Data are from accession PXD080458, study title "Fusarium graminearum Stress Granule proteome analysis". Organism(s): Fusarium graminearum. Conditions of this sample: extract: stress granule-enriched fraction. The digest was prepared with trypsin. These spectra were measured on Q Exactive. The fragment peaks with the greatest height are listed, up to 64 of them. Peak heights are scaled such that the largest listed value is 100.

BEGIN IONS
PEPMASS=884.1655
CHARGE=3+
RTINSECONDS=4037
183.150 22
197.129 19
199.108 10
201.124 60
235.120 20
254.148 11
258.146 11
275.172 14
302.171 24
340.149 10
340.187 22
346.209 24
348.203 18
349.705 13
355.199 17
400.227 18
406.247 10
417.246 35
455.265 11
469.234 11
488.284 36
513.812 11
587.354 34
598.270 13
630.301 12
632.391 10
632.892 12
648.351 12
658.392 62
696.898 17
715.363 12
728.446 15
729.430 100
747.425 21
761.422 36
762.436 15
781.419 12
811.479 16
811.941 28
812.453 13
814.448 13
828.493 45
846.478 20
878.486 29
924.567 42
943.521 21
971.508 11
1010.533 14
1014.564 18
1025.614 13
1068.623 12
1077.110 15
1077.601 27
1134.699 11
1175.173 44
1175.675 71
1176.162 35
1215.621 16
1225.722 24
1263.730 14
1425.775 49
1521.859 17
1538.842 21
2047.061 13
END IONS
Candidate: SITPVGPLPHILPLEEEVAAVAAAQK
Match probability: 99%
Calculated mass: 2649.4742 Da
Mass error: +0.2 ppm
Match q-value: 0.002
Cleavage: one end was not made by the enzyme
Residues the ladder does not order: S1-I2, P4-V5, G6-L8, P9-I11, P13-L14, Q25-K26
Identified fragments: 197.129 internal PV; 199.108 internal TP; 201.124 b2; 235.120 internal PH; 254.148 internal PVG; 258.146 y2-NH3; 275.172 y2; 302.171 b3; 340.187 internal PLE; 346.209 y3; 348.203 internal LPH; 355.199 internal TPVG; 400.227 y4-NH3; 417.246 y4; 488.284 y5; 587.354 y6; 598.270 internal PLEEE; 658.392 y7; 729.430 y8; 761.422 y15-NH3^2+; 811.479 y9-NH3; 828.493 y9; 878.486 parent-NH3^3+; 943.521 y18^2+; 1077.110 y21^2+; 1175.173 y23^2+; 1175.675 y23^2+ iso1; 1215.621 y12; 1225.722 b12; 1425.775 y14; 1538.842 y15